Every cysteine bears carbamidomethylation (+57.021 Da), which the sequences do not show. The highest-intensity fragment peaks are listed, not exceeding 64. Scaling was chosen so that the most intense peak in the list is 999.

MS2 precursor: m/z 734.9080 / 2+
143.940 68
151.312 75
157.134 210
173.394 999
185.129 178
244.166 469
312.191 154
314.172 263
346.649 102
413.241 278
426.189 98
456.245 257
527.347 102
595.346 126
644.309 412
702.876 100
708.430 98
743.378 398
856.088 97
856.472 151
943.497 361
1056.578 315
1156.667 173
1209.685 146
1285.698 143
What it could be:
1. AIEVLSLVGMPN(+0.98)PK (98%)
Formula: C66H113N15O20S; Share of listed intensity explained: 58%; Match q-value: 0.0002; Protein: Glutathione import ATP-binding protein GsiA (gsiA2, A0A0D8FYC1); Protein positions: 131-144; Residues the ladder does not order: A1-I2, S6-L7, G9-M10, P11-N12, P13-K14
Marked peaks:
244.166  y2
644.309  y6
743.378  y7
943.497  y9
1056.578  y10
413.241  b4
314.172  b3
456.245  y4
157.134  a2
185.129  b2
595.346  b6-H2O
708.430  b7-H2O

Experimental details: The sample is from Ferrimicrobium acidiphilum DSM 19497. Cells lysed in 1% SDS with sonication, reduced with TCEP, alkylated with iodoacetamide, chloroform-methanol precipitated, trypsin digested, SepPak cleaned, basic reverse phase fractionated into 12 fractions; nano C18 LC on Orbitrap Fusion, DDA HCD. Conditions of this sample: run type: fraction series; strain: DSM 19497; material: cells; fraction: basic reverse phase fraction 02. The proteins were cleaved with trypsin. Spectra were acquired by HCD fragmentation; the instrument was Orbitrap Fusion.